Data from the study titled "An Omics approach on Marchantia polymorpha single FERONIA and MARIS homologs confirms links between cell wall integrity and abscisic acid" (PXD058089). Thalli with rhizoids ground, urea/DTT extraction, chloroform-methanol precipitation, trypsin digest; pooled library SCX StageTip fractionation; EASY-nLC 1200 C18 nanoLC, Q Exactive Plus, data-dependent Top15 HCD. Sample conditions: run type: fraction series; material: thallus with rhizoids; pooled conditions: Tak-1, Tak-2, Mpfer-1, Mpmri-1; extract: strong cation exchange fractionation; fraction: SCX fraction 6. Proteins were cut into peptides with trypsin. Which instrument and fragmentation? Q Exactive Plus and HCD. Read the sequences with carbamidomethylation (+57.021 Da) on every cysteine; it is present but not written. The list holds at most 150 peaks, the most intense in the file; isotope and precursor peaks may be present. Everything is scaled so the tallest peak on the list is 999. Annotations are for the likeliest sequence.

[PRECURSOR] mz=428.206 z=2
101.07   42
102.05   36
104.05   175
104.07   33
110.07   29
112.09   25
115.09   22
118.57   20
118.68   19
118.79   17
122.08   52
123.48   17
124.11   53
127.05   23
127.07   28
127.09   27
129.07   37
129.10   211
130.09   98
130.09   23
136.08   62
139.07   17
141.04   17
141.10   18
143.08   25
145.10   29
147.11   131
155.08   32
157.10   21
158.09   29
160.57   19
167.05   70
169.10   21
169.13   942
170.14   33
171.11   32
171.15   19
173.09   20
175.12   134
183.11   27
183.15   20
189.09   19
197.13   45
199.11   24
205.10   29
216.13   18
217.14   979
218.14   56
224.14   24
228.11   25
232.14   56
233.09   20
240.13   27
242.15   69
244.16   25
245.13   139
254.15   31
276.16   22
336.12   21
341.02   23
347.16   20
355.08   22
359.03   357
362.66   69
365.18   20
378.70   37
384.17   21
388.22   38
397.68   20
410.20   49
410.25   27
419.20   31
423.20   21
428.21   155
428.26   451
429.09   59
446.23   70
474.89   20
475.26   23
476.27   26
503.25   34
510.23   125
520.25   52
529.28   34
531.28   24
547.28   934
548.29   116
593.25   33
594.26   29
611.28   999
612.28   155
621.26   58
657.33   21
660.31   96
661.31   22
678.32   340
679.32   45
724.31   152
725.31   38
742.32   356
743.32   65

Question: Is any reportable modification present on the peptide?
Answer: Yes. Modification list: oxidation on M5.

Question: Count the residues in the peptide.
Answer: It contains 7 residues.

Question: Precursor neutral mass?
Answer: 854.397 Da; that is (m/z − 1.00728) times 2.

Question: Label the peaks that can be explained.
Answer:
y1 +R: 175.12
y2 +T: 276.16
y3 +M[Oxidation]: 423.20
y4 +S: 510.23
y5 +T: 611.28
y6 +M: 742.32
b2 +IM: 245.13
y1-17: 158.09
y4-64: 446.23
y5-64: 547.28
y5-17: 594.26
y6-64: 678.32
y6-18: 724.31
y6-18^2+: 362.66
a2: 217.14
p-18^2+: 419.20
imm(M): 104.05
imm(R-17): 112.09
a2 isotope: 218.14
y5-64 isotope: 548.29
y5 isotope: 612.28
y6 isotope: 743.32

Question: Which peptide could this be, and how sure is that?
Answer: IMTSM[Oxidation]TR [high]

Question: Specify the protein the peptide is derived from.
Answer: inorganic diphosphatase (AXG93_1913s1340, A0A176WL49), residues 151 to 157 (other genes whose proteins hold it: 1).

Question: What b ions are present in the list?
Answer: b2.

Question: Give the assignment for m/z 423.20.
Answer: m/z 423.20 is labelled y3, which refers to the last 3 residues (MTR), charge 1+.